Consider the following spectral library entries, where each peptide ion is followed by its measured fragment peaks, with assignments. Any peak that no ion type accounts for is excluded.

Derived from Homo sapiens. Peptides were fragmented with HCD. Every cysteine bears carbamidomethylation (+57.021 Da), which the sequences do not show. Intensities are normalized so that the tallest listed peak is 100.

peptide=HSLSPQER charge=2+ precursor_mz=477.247
m/z 110.072 (100) immonium H
m/z 175.120 (11) y1
m/z 207.091 (5) b2-H2O
m/z 225.099 (39) b2
m/z 304.163 (5) y2
m/z 468.241 (43) p-H2O 2+
m/z 529.278 (22) y4
m/z 616.312 (24) y5
m/z 729.384 (45) y6
m/z 816.425 (57) y7
How sure: 0.99